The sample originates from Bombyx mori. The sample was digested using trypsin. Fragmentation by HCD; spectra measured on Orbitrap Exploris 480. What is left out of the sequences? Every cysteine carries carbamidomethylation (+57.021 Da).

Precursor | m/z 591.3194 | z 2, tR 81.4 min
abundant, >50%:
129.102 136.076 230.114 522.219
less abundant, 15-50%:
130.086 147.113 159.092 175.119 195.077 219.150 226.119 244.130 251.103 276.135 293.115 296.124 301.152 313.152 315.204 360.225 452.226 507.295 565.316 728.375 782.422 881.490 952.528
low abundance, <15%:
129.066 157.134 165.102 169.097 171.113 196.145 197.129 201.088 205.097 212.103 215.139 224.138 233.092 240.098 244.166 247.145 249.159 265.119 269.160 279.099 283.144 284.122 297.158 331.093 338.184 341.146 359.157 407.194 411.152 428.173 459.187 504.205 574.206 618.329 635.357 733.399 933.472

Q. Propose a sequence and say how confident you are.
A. TQAVFQFNVK
Confidence: 0.99

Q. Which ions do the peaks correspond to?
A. 147.113 is y1, 360.225 is y3, 507.295 is y4, 635.357 is y5, 782.422 is y6, 881.490 is y7, 952.528 is y8, 230.114 is b2, 301.152 is b3, 129.102 is y1-H2O, 130.086 is y1-NH3, 618.329 is y5-NH3, 212.103 is b2-H2O, 283.144 is b3-H2O, 284.122 is b3-NH3

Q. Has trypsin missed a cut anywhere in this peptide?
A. Missed cleavages: none.

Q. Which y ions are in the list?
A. y1, y3, y4, y5, y6, y7 and y8.

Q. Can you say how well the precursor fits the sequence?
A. The error is +0.2 ppm relative to the theoretical m/z of 591.3193.

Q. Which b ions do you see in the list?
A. b2 and b3.